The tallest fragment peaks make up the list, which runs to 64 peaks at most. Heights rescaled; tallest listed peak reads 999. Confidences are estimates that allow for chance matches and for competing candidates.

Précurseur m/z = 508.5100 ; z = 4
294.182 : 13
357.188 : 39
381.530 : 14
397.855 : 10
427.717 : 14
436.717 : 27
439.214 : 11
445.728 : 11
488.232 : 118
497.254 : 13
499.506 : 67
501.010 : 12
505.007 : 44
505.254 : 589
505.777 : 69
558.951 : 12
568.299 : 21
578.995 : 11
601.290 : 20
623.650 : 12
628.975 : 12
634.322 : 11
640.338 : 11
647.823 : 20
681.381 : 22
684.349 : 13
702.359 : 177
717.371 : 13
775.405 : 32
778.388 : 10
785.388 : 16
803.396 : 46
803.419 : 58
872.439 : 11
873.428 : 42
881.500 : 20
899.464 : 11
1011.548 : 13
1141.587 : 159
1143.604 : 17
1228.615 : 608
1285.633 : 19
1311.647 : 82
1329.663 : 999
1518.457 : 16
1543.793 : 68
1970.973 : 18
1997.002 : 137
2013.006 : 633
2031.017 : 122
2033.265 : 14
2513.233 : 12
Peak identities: 294.182 = y(2) | 568.299 = y(4) | 681.381 = y(5) | 881.500 = y(7) | 505.777 = y(8)++ | 1141.587 = y(9) | 1228.615 = y(10) | 1329.663 = y(11) | 1543.793 = y(12) | 558.951 = y(13)+++ | 357.188 = b(3) | 488.232 = b(4) | 702.359 = b(5) | 803.419 = b(6) | 445.728 = b(7)++ | 628.975 = b(15)+++ | 497.254 = y(8)-NH3++ | 1311.647 = y(11)-H2O | 684.349 = b(5)-H2O | 785.388 = b(6)-H2O | 872.439 = b(7)-H2O | 873.428 = b(7)-NH3 | 436.717 = b(7)-H2O++ | 2031.017 = precursor
What it could be: {"RAEMK[hydroxyisobutyryl]TSMESLIHHFK": "90%"}
Modified residues: hydroxyisobutyrylation on K5
Formula: C88H143N25O26S2
Monoisotopic mass: 2030.0078 Da
Bonds covered: 11 of 15
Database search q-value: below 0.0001
From protein: NADH dehydrogenase [ubiquinone] iron-sulfur protein 2, mitochondrial (Ndufs2, Q91WD5)
Location: 368-383
Precursor neutral mass: 2030.011 Da

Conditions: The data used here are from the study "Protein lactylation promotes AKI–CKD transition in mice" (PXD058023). The material is from Mus musculus. Sample conditions: material: kidney. Protein digestion was performed with trypsin. The spectra were recorded on timsTOF Pro. Where isotope peaks gave a fragment's charge, it was converted to its singly charged m/z.